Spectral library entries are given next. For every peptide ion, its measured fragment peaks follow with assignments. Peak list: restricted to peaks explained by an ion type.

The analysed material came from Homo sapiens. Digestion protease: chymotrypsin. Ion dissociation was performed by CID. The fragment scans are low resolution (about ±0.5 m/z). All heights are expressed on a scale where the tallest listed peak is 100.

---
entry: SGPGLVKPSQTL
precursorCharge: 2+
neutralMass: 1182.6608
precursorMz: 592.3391
moz: [394.2, 412.3, 511.3, 512.4, 520.5, 545.3, 583.5, 639.4, 673.5, 772.5, 773.5, 951.6, 952.6]
relInt: [20, 34, 40, 9, 46, 26, 100, 18, 36, 67, 17, 22, 12]
label: ["b5-H2O+", "b5+", "b6+", "b6+ isotope", "y10++", "y5+", "p-H2O++", "b7+", "y6+", "y7+", "y7+ isotope", "b10+", "b10+ isotope"]
Confidence in the match: 99%

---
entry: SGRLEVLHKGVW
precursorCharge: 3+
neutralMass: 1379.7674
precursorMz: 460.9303
moz: [188.1, 205.1, 314.0, 370.3, 419.8, 455.1, 489.3, 511.1, 530.4, 539.5, 543.4, 544.3, 589.0, 626.4, 627.3, 642.4, 643.4, 739.4, 755.4, 756.4]
relInt: [48, 24, 13, 11, 9, 21, 12, 12, 5, 9, 24, 5, 100, 40, 12, 37, 9, 10, 19, 5]
label: ["y1-NH3+", "y1+", "y5++", "y6++", "y7++", "p-H2O+++", "y4+", "b9++", "b10-H2O++", "b10++", "b5+", "b5+ isotope", "b11++", "y5+", "y5+ isotope", "b6+", "b6+ isotope", "y6+", "b7+", "b7+ isotope"]
Confidence in the match: 99%